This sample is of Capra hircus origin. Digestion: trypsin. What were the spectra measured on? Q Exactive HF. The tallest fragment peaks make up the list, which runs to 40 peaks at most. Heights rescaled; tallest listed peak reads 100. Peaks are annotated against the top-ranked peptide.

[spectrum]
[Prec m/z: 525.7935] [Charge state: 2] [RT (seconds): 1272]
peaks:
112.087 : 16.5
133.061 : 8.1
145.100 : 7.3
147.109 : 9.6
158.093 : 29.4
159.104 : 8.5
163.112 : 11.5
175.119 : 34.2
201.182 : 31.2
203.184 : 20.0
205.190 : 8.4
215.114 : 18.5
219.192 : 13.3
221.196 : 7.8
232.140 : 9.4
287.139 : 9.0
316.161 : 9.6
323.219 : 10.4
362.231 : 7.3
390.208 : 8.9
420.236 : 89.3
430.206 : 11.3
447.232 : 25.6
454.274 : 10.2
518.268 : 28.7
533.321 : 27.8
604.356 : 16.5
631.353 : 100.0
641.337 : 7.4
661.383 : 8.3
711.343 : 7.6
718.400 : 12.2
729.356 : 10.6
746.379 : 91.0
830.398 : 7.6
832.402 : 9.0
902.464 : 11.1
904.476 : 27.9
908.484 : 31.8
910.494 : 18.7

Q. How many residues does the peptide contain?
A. 8 residues long.

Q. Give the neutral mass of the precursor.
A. 1049.572 Da; that is (m/z − 1.00728) times 2.

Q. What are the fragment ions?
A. 175.119: y1, 232.140: y2, 390.208: y4, 447.232: y5, 518.268: y6, 631.353: y7, 420.236: b1, 533.321: b2, 604.356: b3, 661.383: b4, 718.400: b5, 158.093: y1-NH3, 215.114: y2-NH3, 316.161: y3-NH3, 430.206: y5-NH3, 112.087: imm. R-NH3

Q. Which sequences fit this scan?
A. [iTRAQ8plex]-DLAGGTGR 99%

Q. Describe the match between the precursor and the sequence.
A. The m/z calculates to 525.7959, so the error is -4.5 ppm.

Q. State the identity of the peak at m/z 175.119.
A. For m/z 175.119, the assignment is y1: the last residue (R), charge 1+.

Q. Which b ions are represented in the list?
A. b1, b2, b3, b4 and b5.